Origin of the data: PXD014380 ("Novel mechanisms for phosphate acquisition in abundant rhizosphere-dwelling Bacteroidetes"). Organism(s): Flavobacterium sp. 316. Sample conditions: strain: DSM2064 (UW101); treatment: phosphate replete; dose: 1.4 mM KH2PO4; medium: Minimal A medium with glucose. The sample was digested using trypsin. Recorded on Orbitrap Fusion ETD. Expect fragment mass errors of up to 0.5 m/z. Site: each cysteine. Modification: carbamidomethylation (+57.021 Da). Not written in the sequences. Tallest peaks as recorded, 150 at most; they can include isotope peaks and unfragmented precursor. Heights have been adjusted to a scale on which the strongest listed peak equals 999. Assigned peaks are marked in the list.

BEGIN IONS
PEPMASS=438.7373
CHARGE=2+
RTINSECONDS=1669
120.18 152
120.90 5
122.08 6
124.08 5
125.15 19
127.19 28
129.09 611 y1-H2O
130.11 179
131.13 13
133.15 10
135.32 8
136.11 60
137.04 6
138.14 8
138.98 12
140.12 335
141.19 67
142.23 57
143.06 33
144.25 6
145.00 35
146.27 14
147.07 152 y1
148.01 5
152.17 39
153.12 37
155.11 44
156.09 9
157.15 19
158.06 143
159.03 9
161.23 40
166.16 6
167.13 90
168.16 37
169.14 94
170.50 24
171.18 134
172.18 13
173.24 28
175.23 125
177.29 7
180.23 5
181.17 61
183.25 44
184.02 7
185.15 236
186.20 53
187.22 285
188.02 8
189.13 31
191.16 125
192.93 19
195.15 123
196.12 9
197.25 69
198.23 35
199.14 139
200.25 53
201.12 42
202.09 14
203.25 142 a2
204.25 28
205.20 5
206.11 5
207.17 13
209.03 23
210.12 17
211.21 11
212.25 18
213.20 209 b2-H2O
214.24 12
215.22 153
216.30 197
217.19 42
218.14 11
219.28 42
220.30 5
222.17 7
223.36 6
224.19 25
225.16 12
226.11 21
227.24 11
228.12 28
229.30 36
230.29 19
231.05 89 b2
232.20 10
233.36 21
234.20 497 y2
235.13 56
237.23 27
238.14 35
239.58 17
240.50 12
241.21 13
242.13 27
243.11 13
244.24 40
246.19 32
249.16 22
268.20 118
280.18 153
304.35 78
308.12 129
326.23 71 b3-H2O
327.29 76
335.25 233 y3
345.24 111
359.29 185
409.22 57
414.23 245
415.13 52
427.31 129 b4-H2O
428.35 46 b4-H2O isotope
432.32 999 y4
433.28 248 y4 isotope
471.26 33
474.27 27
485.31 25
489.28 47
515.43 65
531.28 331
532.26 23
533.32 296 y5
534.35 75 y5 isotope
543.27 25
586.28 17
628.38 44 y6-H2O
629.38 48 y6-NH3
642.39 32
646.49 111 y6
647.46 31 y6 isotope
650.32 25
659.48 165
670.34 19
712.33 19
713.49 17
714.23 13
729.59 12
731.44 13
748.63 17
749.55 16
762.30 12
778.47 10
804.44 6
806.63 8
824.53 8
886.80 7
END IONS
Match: ETLTPTSK (very strong)
Mods: none
Calculated monoisotopic mass: 875.4600 Da
Mass error: +0.0 ppm
Bonds covered: 6 of 7
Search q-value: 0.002
Neutral mass: 875.460 Da